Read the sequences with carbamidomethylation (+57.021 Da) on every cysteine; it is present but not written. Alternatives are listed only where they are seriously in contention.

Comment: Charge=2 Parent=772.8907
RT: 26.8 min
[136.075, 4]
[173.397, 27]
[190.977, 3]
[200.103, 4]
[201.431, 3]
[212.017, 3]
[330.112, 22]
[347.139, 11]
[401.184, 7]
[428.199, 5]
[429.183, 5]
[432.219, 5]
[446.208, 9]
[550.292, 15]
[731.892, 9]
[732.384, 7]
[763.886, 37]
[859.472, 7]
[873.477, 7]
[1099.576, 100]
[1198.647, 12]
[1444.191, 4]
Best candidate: QAM(+15.99)VPEGATVIEQR, 0.90
PTMs: oxidation on M3
Molecular formula: C64H109N19O23S
Calculated monoisotopic mass: 1543.7664 Da
Error: +0.3 ppm
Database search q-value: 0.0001
Protein's organism: Ferrimicrobium acidiphilum
Observed mass: 1543.767 Da
Peak identities:
200.103 → b2+
330.112 → b3-NH3+
347.139 → b3+
428.199 → b4-H2O+
429.183 → b4-NH3+
432.219 → y3+
446.208 → b4+
550.292 → y10++
763.886 → prec-H2O++
873.477 → y8+
1099.576 → y10+
1198.647 → y11+

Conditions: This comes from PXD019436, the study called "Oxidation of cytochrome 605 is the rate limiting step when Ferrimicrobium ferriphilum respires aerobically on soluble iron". Sample source (organism): Ferrimicrobium acidiphilum DSM 19497. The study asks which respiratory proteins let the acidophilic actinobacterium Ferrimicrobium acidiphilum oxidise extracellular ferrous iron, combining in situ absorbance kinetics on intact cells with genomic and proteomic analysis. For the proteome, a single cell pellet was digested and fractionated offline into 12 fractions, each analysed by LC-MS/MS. Recorded for this sample: run type: fraction series; strain: DSM 19497; material: cells; fraction: basic reverse phase fraction 04. The peptides result from digestion with trypsin. Precursors were fragmented using HCD; instrument: Orbitrap Fusion.